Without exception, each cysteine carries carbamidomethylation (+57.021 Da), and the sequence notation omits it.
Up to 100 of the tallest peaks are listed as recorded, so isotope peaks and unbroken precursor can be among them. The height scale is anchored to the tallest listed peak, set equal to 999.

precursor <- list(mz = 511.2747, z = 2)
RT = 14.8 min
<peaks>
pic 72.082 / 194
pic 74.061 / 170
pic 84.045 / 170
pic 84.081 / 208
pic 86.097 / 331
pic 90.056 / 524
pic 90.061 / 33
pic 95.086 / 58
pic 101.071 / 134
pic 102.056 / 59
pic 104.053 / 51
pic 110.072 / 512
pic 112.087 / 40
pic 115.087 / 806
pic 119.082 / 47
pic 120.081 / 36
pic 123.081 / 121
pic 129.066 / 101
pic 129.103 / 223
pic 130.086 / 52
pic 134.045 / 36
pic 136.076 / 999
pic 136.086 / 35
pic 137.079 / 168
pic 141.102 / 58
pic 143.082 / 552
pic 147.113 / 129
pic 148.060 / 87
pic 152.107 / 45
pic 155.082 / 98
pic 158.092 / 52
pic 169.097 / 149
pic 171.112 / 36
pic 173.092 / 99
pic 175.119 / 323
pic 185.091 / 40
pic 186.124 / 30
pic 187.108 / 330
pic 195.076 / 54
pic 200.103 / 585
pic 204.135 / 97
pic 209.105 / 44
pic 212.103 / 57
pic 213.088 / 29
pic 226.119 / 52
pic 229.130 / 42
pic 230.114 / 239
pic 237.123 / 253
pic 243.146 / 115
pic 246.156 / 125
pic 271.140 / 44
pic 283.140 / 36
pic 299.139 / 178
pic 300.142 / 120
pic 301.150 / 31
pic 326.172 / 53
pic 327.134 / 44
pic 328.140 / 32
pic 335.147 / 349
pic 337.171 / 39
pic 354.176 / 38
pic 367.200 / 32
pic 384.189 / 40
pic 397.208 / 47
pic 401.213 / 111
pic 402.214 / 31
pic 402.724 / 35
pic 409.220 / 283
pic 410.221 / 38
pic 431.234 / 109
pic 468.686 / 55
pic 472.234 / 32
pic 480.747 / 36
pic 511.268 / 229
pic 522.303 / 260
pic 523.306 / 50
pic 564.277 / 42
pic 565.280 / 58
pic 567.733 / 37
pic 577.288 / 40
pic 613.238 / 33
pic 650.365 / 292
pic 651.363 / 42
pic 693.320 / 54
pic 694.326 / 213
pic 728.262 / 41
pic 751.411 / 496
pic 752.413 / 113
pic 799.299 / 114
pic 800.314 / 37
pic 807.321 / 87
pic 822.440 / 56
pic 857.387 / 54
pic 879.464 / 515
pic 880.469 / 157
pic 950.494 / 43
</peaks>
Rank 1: AAGATQLYAR (prob. 0.99)
Formula: C44H72N14O14
Monoisotopic mass: 1020.5352 Da
Precursor error: -0.4 ppm
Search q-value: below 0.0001
Protein's organism: Myxococcus xanthus
Annotated peaks: 74.061 Imm-T; 84.045 Imm-Q-NH3; 86.097 Imm-L/I; 101.071 Imm-Q; 112.087 Imm-R-NH3; 115.087 a2; 129.066 internal AG; 136.076 Imm-Y; 137.079 Imm-Y iso1; 143.082 b2; 155.082 internal AT-H2O; 158.092 y1-NH3; 173.092 internal AT; 175.119 y1; 200.103 b3; 212.103 internal TQ-H2O; 229.130 y2-NH3; 230.114 internal TQ; 243.146 a4; 246.156 y2; 271.140 b4; 283.140 internal ATQ-H2O; 301.150 internal ATQ; 354.176 b5-H2O; 367.200 y6-H2O²⁺; 402.724 y7-H2O²⁺; 409.220 y3; 410.221 y3 iso1; 431.234 y8-H2O²⁺; 522.303 y4; 523.306 y4 iso1; 650.365 y5; 651.363 y5 iso1; 751.411 y6; 752.413 y6 iso1; 822.440 y7; 879.464 y8; 880.469 y8 iso1

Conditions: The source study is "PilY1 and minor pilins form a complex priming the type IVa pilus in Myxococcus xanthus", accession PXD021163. Source organism: Myxococcus xanthus DK 1622. Sample details: strain: DK1622 derivative. The proteins underwent trypsin digestion. Analysis was carried out on Q Exactive.